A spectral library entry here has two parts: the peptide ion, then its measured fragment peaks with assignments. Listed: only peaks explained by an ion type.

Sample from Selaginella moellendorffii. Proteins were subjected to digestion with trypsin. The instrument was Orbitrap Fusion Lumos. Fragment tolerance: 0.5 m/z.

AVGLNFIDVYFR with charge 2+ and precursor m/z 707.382
485.38 33 y3
537.43 11 y8 2+
584.47 18 y4
585.46 25 b6-NH3
602.53 21 b6
698.21 97 parent-H2O 2+
812.64 89 y6
813.61 39 y6 isotope
929.66 17 b9
959.72 68 y7
960.74 37 y7 isotope
1073.73 100 y8
1074.80 35 y8 isotope
1243.93 43 y10
1245.06 18 y10 isotope
Estimated confidence: almost certain, 99%

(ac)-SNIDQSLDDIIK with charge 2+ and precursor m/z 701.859
329.23 13 a3
357.27 24 b3
603.49 43 y5
604.55 18 y5 isotope
693.19 82 parent-H2O 2+
716.57 17 y6
782.53 21 b7-H2O
803.63 63 y7
804.64 29 y7 isotope
931.55 35 y8
932.75 18 y8 isotope
1046.74 100 y9
1047.74 73 y9 isotope
1256.70 44 b11
Estimated confidence: almost certain, 99%